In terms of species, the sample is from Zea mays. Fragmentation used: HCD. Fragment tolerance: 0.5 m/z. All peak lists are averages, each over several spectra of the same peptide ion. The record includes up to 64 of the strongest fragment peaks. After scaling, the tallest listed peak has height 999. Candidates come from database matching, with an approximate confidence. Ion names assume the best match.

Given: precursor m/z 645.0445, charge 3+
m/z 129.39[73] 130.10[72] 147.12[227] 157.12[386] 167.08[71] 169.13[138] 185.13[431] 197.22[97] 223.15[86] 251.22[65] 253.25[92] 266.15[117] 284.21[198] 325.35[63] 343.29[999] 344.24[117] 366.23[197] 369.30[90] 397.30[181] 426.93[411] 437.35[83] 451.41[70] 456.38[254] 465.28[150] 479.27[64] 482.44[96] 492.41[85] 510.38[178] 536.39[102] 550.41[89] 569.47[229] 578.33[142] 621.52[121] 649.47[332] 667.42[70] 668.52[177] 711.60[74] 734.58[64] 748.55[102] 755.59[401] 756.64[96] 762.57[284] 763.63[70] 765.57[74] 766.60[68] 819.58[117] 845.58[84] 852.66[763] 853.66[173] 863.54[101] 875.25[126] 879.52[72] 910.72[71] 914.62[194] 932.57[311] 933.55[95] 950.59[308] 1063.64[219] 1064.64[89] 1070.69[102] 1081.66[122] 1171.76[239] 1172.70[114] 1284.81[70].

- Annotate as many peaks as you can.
  147.12 [y1] | 343.29 [y3] | 456.38 [y4] | 569.47 [y5] | 668.52 [y6] | 755.59 [y7] | 852.66 [y8] | 426.93 [y8(2+)] | 492.41 [y9(2+)] | 1070.69 [y10] | 1171.76 [y11] | 1284.81 [y12] | 711.60 [y13(2+)] | 875.25 [y16(2+)] | 910.72 [y17(2+)] | 185.13 [b2] | 284.21 [b3] | 397.30 [b4] | 649.47 [b6] | 762.57 [b7] | 863.54 [b8] | 950.59 [b9] | 1081.66 [b10] | 130.10 [y1-NH3] | 266.15 [b3-H2O] | 845.58 [b8-H2O] | 932.57 [b9-H2O] | 1063.64 [b10-H2O] | 157.12 [a2] | 369.30 [a4] | 734.58 [a7] | 756.64 [y7 13C] | 763.63 [b7 13C] | 853.66 [y8 13C] | 933.55 [b9-H2O 13C] | 1064.64 [b10-H2O 13C] | 1172.70 [y11 13C]

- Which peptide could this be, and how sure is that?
  LAVIDHITSMPSVLLPVK 0.99